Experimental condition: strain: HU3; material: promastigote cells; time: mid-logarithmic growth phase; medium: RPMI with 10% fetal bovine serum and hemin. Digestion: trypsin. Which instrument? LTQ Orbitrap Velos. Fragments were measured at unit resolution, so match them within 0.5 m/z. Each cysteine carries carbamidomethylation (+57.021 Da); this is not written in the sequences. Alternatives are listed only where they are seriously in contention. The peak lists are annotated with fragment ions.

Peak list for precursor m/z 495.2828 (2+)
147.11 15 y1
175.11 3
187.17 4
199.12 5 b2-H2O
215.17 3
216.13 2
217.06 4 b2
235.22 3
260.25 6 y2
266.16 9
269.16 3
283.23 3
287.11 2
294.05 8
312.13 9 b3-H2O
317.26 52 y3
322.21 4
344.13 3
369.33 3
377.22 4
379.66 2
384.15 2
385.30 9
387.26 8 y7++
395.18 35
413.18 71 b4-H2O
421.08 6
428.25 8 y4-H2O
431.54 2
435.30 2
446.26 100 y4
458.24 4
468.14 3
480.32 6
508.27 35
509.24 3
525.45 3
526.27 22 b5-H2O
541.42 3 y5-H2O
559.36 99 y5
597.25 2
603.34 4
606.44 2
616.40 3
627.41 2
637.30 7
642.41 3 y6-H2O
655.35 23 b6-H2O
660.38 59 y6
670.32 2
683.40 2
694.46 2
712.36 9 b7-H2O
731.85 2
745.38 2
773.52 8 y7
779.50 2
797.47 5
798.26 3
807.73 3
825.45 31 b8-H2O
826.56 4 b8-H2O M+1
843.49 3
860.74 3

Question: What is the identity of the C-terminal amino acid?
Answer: K (lysine).

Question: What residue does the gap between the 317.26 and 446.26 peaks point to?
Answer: The two peaks differ by 129.00; this matches glutamate (E), residue mass 129.04.

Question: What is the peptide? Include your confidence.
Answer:
1. ESLTLEGIK (very high)

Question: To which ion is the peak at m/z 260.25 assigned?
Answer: Peak at m/z 260.25, assigned y2: the last 2 residues (IK), charge 1+.

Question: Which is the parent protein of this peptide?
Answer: Probable eukaryotic initiation factor 4A (CGC20_4560, A0A3S5H4X0), residues 235 to 243 (not unique: other genes encoding it, 1).

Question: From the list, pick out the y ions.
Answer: y1, y2, y3, y4, y5, y6 and y7.

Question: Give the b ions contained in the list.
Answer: b2.